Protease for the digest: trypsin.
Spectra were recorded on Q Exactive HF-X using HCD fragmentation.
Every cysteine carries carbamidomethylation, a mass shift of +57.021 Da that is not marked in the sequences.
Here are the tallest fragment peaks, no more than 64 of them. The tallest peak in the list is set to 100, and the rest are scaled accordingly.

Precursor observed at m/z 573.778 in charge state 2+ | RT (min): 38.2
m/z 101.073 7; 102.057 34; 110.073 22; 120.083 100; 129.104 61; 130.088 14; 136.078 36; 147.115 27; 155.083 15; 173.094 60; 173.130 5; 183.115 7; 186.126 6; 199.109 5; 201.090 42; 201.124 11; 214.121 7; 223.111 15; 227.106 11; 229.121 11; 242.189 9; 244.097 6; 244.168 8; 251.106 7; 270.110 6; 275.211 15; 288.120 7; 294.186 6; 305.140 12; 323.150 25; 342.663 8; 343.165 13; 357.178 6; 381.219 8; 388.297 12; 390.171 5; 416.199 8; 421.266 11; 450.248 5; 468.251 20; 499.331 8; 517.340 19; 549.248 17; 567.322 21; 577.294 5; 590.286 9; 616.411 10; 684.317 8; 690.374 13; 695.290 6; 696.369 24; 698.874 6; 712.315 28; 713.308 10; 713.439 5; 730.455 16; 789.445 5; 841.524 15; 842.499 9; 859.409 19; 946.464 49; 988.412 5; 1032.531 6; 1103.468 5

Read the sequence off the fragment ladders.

The uncharged mass of the precursor at m/z 573.778 (2+) is 1145.541 Da.

The y ions, taken from the C-terminus, build up from water plus a proton (19.018):
y1 147.115: +128.097 = K
y2 294.186: +147.071 = F
y3 381.219: +87.033 = S
y4 468.251: +87.032 = S
y5 567.322: +99.071 = V
y6 696.369: +129.047 = E
y8 946.464: +250.095 = a gap that fits S + Y (order open)
Subtracting the last y ion from MH+: 200.08 = a gap that fits A + E (order open)

b ions: N-terminus first, starting mass one proton (1.007):
b2 201.090: +200.083 = a gap that fits A + E (order open)
b3 288.120: +87.030 = S

Given the precursor mass, the b ion at 288.120 and the y ion at 696.369 break bonds that are 163.07 apart: Y

These steps get as far as <200.083>SYEVSSFK, leaving the gaps open.

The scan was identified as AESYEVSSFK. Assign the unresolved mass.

AE accounts for the 200.083 gap (calc. 200.080).
Total: 1145.524 Da calculated, 1145.541 Da from the precursor.

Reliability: 99%
Fragment assignments:
147.115  y1
294.186  y2
381.219  y3
468.251  y4
567.322  y5
696.369  y6
946.464  y8
201.090  b2
288.120  b3
129.104  y1-H2O
130.088  y1-NH3
270.110  b3-H2O
173.094  a2
201.124  EV-CO internal
223.111  SY-CO internal
229.121  EV internal
251.106  SY internal
102.057  E immonium
120.083  F immonium
136.078  Y immonium